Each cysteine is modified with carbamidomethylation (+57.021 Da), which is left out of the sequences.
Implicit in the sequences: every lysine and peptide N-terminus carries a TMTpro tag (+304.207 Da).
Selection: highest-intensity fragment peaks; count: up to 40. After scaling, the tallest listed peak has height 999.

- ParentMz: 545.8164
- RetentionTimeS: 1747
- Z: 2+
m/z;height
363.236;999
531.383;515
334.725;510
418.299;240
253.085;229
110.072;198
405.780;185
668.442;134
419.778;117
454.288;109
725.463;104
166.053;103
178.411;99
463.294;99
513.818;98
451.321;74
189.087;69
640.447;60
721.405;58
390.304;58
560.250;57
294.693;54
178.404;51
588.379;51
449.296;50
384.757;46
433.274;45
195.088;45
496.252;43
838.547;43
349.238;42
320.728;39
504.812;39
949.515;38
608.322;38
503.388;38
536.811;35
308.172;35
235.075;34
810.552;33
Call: LIHGLSM(ox)
Confidence: 99%
Calculated monoisotopic mass: 1089.6177 Da
Error: +0.5 ppm
Bonds covered: 6 of 6
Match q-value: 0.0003
Protein's organism: Homo sapiens
Explained peaks:
ion	m/z
immonium H	110.072
y1	166.053
y2-CH4SO	189.087
internal HG	195.088
y2-H2O	235.075
y2	253.085
internal IHG	308.172
b4^2	363.236
a1	390.304
b1	418.299
b5^2	419.778
b6-H2O^2	454.288
b6^2	463.294
y5-CH4SO	496.252
a2	503.388
precursor-CH4SO^2	513.818
b2	531.383
precursor-H2O^2	536.811
y5	560.250
a3	640.447
b3	668.442
b4	725.463
a5	810.552
b5	838.547

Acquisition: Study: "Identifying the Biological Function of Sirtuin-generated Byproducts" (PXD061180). The sample comes from Homo sapiens. The protease here was trypsin. Setup: Orbitrap Fusion Lumos, HCD.